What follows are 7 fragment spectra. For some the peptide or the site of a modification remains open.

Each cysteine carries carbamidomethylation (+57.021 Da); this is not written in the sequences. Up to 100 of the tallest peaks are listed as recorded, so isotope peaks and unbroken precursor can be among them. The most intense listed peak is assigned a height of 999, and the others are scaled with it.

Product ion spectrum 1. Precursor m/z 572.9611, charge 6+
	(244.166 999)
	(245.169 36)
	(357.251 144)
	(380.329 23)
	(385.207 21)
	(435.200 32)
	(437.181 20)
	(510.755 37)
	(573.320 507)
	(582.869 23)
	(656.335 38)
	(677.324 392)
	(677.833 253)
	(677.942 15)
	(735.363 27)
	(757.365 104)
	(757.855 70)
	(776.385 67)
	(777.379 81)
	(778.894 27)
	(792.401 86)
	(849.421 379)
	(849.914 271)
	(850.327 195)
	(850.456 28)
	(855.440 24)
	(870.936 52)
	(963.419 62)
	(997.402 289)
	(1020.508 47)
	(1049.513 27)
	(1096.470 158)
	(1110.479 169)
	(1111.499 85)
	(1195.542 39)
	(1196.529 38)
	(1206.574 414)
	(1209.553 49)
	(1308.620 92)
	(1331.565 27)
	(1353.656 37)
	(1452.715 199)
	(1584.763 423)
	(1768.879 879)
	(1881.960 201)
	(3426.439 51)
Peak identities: y(2) +PK (244.166), y(3) +I (357.251), y(9) (1020.508), y(9)++ (510.755), y(11) +GE (1206.574), y(12) +F (1353.656), y(12)++ (677.324), y(13) +V (1452.715), y(14)++ +V (776.385), b(8) (777.379), b(15)++ (792.401), b(16)++ +N (849.421), b(17) +A (1768.879), b(18) +I (1881.960), internal DRY (435.200), internal DSPH (437.181), y(2) M+1 (245.169)
Interpretation: ALDSPHVGHVVREADNAIVVFGEGGDRYDIPK (strong, 90%)
Mods: none
Cleavages seen: 11 of 31
Residues whose order the peaks leave open: A1-G8, H9-D15, G22-E23, G24-D29, P31-K32

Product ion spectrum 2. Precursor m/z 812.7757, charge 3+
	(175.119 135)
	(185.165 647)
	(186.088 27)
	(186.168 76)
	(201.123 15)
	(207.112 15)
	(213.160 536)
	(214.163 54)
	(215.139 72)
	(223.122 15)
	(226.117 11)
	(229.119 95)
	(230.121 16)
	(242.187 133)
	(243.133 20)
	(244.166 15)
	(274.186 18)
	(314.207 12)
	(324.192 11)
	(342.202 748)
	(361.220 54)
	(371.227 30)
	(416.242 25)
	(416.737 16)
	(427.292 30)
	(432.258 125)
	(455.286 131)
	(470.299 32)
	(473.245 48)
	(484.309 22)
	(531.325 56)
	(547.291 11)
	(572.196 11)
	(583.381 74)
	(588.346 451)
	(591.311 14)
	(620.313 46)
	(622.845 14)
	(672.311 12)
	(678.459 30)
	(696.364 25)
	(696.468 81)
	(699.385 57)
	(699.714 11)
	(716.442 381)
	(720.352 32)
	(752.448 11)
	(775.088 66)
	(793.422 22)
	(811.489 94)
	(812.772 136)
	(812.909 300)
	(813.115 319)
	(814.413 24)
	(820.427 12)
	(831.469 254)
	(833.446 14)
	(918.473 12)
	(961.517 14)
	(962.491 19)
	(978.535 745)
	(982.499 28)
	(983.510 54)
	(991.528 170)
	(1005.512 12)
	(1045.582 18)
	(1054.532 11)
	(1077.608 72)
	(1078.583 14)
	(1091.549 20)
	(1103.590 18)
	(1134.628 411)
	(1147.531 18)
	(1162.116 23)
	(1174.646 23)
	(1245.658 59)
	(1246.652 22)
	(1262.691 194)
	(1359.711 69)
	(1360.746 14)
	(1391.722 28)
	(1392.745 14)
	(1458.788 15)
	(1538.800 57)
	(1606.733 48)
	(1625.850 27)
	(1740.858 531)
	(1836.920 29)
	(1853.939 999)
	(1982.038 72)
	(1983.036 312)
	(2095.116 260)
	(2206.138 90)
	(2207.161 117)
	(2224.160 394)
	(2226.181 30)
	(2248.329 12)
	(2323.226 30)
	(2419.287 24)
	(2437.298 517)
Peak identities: y(1) +R (175.119), y(2) +V (274.186), y(3) +S (361.220), y(4) +A (432.258), y(5) +V (531.325), y(6) +G (588.346), y(7) +K (716.442), y(8) +D (831.469), y(8)++ (416.242), y(9) +F (978.535), y(10) +V (1077.608), y(11) +G (1134.628), y(12) +Q (1262.691), y(13) +E (1391.722), y(13)++ (696.364), y(14) +F (1538.800), y(16) +DS (1740.858), y(17) +L (1853.939), y(18) +K (1982.038), y(18)++ (991.528), y(19) +L (2095.116), y(20) +E (2224.160), y(21) +V (2323.226), y(21)++ (1162.116), b(2) +IV (213.160), b(3) +E (342.202), b(4) +L (455.286), b(5) +K (583.381), b(6) +L (696.468), b(9) +DSF (1045.582), b(10) +E (1174.646), b(12) +QG (1359.711), b(13) +V (1458.788), y(9)-NH3 (961.517), y(12)-NH3 (1245.658), y(12)-H2O++ (622.845), y(17)-NH3 (1836.920), y(17)-H2O++ (918.473), y(20)-H2O (2206.138), y(20)-H2O++ (1103.590), b(3)-H2O (324.192), b(6)-H2O (678.459), a(2) (185.165), a(3) (314.207), a(4) (427.292), parent+++ (812.772), internal QG (186.088), internal VE-CO (201.123), internal EL-CO (215.139), internal VE (229.119), internal LK (242.187), internal EL (243.133), internal ELK (371.227), internal VELK (470.299), internal ELKL (484.309), a(2) M+1 (186.168), b(2) M+1 (214.163), internal VE M+1 (230.121), y(12)-NH3 M+1 (1246.652)
Interpretation: IVELKLDSFEQGVFDKGVASVR (very strong, 99%)
Mods: none
Cleavages seen: 20 of 21
Residues whose order the peaks leave open: D7-S8

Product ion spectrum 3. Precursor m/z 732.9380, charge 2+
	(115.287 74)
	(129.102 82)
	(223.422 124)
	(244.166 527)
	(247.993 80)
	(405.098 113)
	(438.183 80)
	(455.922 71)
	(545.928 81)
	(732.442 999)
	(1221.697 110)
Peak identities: y(2) +PK (244.166), b(12) (1221.697), y(1)-H2O (129.102)
Interpretation: KPRPPVYIAAGAPK (weak, 60%)

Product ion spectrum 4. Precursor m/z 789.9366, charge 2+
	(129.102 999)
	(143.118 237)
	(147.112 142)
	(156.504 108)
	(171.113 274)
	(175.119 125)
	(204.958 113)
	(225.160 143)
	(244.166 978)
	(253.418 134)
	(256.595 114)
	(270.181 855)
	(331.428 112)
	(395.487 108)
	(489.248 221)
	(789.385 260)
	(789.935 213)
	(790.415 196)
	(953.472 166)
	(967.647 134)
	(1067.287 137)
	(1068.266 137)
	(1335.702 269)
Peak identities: y(1) +K (147.112), y(2) +P (244.166), y(5) +GGM (489.248), b(2) +GI (171.113), b(3) +V (270.181), b(13) (1335.702), y(1)-H2O (129.102), a(2) (143.118), parent++ (789.935)
Interpretation: GIVLDKEVVHGGMPK (strong, 90%)
Mods: none
Cleavages seen: 5 of 14
Residues whose order the peaks leave open: G1-I2, L4-H10, G11-M13

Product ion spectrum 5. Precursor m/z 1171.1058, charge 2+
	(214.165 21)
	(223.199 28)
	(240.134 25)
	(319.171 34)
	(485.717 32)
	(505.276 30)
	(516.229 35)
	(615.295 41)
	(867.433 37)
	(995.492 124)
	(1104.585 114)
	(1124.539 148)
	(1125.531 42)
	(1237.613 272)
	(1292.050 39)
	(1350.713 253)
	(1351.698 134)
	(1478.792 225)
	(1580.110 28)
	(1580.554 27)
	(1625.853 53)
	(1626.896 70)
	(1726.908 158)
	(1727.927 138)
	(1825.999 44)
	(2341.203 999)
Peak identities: y(3) +SGR (319.171), y(5) +SV (505.276), y(8) +AYQ (867.433), y(9) +Q (995.492), y(10) +E (1124.539), y(11) +L (1237.613), y(12) +L (1350.713), y(13) +K (1478.792), y(14) +F (1625.853), y(15) +T (1726.908), y(16) +V (1825.999), b(5) (516.229), b(6) +V (615.295), b(10) (1104.585), b(3)-H2O (240.134), parent (2341.203)
Interpretation: GSIEEVTFKLLEQAYQSVSGR (very strong, 99%)
Mods: none
Cleavages seen: 11 of 20
Residues whose order the peaks leave open: G1-E5, A14-Q16, S17-V18, S19-R21

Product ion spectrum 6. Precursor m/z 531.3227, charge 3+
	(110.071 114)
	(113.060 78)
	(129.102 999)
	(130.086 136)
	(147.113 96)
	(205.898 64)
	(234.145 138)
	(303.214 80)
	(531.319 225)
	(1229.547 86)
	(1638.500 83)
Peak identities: y(1) +K (147.113), y(1)-H2O (129.102), y(1)-NH3 (130.086), parent+++ (531.319), imm(H) (110.071)
Interpretation: KILVLHQGLTDLNK (weak, 60%)

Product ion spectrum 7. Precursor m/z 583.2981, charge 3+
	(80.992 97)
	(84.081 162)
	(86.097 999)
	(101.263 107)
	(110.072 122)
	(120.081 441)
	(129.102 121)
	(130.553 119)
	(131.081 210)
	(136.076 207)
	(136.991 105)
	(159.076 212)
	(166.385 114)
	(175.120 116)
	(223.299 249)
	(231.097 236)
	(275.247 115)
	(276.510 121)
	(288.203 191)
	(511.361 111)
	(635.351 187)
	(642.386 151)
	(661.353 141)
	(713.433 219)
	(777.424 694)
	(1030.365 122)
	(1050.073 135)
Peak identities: -
Interpretation: unknown

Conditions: The sample analysed here came from Nitrososphaera viennensis EN76. Enzyme: trypsin. Measured on Q Exactive Plus. Multiply charged fragments may be listed at their singly charged m/z, since the data were charge-deconvoluted.